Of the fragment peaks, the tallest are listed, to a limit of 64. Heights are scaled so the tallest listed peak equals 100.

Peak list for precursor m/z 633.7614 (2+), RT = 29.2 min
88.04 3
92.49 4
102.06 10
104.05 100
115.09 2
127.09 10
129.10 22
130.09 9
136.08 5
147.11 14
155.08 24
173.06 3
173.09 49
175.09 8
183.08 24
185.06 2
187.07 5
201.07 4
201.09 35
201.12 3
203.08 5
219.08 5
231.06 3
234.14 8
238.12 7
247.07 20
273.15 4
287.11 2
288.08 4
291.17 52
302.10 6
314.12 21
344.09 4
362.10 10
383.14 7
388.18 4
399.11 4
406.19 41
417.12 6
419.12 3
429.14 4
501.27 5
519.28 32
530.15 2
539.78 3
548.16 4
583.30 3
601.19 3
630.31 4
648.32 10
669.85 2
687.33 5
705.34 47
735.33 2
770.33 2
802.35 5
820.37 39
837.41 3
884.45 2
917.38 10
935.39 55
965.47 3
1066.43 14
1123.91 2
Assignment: EAMDDGEIDGSK
Probability correct: 0.99
Precursor error: +0.1 ppm
Matched intensity: 87%
Backbone bonds with an ion: 10 of 11
Protein match: Nucleolin (ncl, A0A671Z3U5)
Taxon: Sparus aurata
Observed mass: 1265.508 Da
Annotation: 88.04 = immonium D; 102.06 = a(1); 104.05 = immonium M; 129.10 = y(1)-H2O; 130.09 = y(1)-NH3; 147.11 = y(1); 173.06 = internal DG; 173.09 = a(2); 175.09 = internal AM-CO; 183.08 = b(2)-H2O; 187.07 = internal GE; 201.09 = b(2); 203.08 = internal AM; 219.08 = internal MD-CO; 231.06 = internal DD; 234.14 = y(2); 247.07 = internal MD; 273.15 = y(3)-H2O; 288.08 = internal DDG; 291.17 = y(3); 302.10 = internal DGE; 314.12 = b(3)-H2O; 362.10 = internal MDD; 388.18 = y(4)-H2O; 406.19 = y(4); 417.12 = internal DDGE; 419.12 = internal MDDG; 429.14 = b(4)-H2O; 501.27 = y(5)-H2O; 519.28 = y(5); 601.19 = b(6)-H2O; 630.31 = y(6)-H2O; 648.32 = y(6); 687.33 = y(7)-H2O; 705.34 = y(7); 802.35 = y(8)-H2O; 820.37 = y(8); 917.38 = y(9)-H2O; 935.39 = y(9); 1066.43 = y(10)

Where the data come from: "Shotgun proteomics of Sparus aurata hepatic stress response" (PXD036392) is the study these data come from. Sample organism: Sparus aurata. Proteolysis was carried out with trypsin. Data were collected on Q Exactive.